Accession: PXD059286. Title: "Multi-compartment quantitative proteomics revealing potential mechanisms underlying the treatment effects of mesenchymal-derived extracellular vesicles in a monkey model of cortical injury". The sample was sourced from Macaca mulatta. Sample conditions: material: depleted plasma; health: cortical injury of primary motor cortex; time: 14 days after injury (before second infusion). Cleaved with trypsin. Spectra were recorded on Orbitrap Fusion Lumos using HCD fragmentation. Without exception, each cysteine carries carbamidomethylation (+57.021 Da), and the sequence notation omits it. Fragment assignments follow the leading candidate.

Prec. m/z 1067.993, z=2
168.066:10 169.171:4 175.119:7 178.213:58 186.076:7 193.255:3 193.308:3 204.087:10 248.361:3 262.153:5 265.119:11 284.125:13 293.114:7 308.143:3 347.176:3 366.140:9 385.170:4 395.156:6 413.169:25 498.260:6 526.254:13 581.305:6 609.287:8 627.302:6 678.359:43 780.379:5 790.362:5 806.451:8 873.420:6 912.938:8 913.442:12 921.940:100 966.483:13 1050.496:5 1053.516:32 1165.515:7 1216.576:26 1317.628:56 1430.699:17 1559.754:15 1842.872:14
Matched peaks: 175.119 y1; 262.153 y2; 581.305 y5; 678.359 y6; 806.451 y7; 966.483 y8; 1053.516 y9; 1216.576 y10; 1317.628 y11; 1430.699 y12; 1559.754 y13; 780.379 y13++; 873.420 y15++; 1842.872 y16; 921.940 y16++; 293.114 b2; 912.938 y16-H2O++; 265.119 a2; 284.125 internal EPG; 413.169 internal EPGE; 526.254 internal PGEEI; 627.302 internal PGEEIT; 913.442 y16-H2O++ isotope
Leading candidate: YEPGEEITYSCKPGYVSR
Probability: 99%
Calculated mass: 2133.9677 Da
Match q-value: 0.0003